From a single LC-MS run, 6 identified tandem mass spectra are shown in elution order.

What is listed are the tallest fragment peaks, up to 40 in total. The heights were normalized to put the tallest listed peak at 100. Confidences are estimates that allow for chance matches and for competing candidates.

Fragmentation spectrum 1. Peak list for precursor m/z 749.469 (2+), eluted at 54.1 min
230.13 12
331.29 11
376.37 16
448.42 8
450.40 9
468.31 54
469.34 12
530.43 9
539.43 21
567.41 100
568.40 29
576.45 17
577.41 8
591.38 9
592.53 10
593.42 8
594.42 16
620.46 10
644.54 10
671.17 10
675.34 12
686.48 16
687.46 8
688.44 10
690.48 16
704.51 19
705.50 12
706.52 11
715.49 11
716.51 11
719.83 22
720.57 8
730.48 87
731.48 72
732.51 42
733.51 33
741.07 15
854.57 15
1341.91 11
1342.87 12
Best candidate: (tmt)-GK(tmt)PLAQAQAR
Match confidence: highly likely
Also possible: n/a
Formula: C60[13C]8H118N18[15N]2O17
Assignments: 644.54 = b2 +(tmt)-GK(tmt); 854.57 = b4 or y8

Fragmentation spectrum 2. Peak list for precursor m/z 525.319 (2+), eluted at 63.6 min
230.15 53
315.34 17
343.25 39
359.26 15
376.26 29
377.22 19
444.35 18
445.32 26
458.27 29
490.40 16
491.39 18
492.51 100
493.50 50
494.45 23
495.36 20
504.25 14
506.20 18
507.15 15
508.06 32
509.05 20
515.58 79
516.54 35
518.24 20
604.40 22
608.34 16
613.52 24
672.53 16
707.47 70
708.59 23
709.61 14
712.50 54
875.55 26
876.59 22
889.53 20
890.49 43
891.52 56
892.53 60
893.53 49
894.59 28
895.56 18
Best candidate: (tmt)-LVGNVYR
Match confidence: highly likely
Also possible: n/a
Formula: C45[13C]4H81N12[15N]O12
Assignments: 608.34 = y5; 707.47 = y6 +V; 343.25 = b1 +(tmt)-L; 613.52 = b4 +VGN; 712.50 = b5 +V; 875.55 = b6 +Y; 315.34 = a1; 708.59 = y6 M+1

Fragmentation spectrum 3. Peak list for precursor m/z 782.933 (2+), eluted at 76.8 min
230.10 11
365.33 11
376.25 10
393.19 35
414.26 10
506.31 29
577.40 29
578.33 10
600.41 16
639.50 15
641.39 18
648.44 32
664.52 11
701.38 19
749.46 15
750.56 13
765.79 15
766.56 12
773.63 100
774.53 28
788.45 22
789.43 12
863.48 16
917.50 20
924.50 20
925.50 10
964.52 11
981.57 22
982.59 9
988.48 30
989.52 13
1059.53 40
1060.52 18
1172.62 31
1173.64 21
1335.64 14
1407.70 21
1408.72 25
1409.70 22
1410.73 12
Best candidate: (tmt)-YLAAEFGPQAIR
Match confidence: highly likely
Also possible: n/a
Formula: C70[13C]4H114N17[15N]O19
Assignments: 641.39 = y6; 788.45 = y7 +F; 917.50 = y8 +E; 988.48 = y9 +A; 1059.53 = y10 +A; 1172.62 = y11 +L; 393.19 = b1 +(tmt)-Y; 506.31 = b2 +L; 577.40 = b3 +A; 648.44 = b4 +A; 924.50 = b6 +EF; 981.57 = b7 +G; 365.33 = a1; 749.46 = a5; 773.63 = parent-H2O 2+; 578.33 = b3 M+1; 789.43 = y7 M+1; 925.50 = b6 M+1; 982.59 = b7 M+1; 989.52 = y9 M+1; 1060.52 = y10 M+1; 1173.64 = y11 M+1

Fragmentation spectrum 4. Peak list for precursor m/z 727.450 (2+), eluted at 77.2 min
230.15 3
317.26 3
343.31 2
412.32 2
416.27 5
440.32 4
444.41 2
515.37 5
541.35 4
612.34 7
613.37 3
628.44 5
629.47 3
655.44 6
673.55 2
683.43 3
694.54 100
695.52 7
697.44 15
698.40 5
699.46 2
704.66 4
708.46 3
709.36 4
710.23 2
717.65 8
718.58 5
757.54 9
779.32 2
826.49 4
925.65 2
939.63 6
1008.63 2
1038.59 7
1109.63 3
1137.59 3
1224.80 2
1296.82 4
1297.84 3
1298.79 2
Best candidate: (tmt)-SVVLEPAIALGR
Match confidence: almost certain
Also possible: n/a
Formula: C63[13C]4H117N16[15N]O18
Assignments: 697.44 = y7; 939.63 = y9 +LE; 1137.59 = y11 +VV; 317.26 = b1 +(tmt)-S; 515.37 = b3 +VV; 628.44 = b4 +L; 757.54 = b5 +E; 925.65 = b7 +PA; 1109.63 = b9 +IA; 698.40 = y7 M+1

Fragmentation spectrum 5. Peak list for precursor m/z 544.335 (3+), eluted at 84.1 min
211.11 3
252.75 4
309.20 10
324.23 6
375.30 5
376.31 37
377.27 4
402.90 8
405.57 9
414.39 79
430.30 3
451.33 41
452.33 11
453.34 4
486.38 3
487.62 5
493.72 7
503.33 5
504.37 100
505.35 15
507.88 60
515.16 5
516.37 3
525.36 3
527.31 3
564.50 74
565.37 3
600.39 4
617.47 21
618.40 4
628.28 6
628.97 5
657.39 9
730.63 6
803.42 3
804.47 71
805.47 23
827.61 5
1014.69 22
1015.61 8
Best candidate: (tmt)-EQLGFPLLQK(tmt)
Match confidence: almost certain
Also possible: n/a
Formula: C71[13C]8H129N15[15N]2O19
Assignments: 376.31 = y1 +K(tmt); 504.37 = y2 +Q; 252.75 = y2 2+; 617.47 = y3 +L; 309.20 = y3 2+; 730.63 = y4 +L; 827.61 = y5 +P; 414.39 = y5 2+; 657.39 = b4; 804.47 = b5 +F; 402.90 = b5 2+; 451.33 = b6 2+ +P; 507.88 = b7 2+ +L; 564.50 = b8 2+ +L; 486.38 = y2-H2O; 1014.69 = b7 or y7-NH3; 377.27 = y1 M+1; 505.35 = y2 M+1; 618.40 = y3 M+1; 805.47 = b5 M+1

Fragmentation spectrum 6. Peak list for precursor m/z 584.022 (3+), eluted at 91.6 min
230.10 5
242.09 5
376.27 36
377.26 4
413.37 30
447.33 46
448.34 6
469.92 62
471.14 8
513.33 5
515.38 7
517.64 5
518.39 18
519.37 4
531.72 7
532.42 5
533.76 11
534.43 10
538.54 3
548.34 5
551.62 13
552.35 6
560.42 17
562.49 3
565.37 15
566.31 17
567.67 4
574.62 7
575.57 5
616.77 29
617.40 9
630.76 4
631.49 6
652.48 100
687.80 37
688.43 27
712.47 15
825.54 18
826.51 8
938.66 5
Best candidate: (tmt)-AFSLLSDVGLAAK(tmt)
Match confidence: almost certain
Also possible: n/a
Formula: C75[13C]8H138N16[15N]2O22
Assignments: 376.27 = y1 +K(tmt); 447.33 = y2 +A; 518.39 = y3 +A; 631.49 = y4 +L; 688.43 = y5 +G; 448.34 = b2 +(tmt)-AF; 560.42 = b9 2+; 616.77 = b10 2+ +L; 687.80 = b12 2+ +AA; 551.62 = b9-H2O 2+ or y9 2+; 377.26 = y1 M+1; 519.37 = y3 M+1

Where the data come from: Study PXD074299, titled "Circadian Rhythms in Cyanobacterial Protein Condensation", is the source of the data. Biological source: Synechococcus elongatus PCC 7942 = FACHB-805. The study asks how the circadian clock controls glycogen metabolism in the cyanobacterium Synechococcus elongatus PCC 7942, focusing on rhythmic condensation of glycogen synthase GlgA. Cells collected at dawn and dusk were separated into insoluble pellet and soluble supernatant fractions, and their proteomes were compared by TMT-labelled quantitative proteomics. Digestion protease: trypsin. Spectra from Orbitrap Fusion Lumos, fragmentation method CID. The fragment scans are low resolution (about ±0.5 m/z).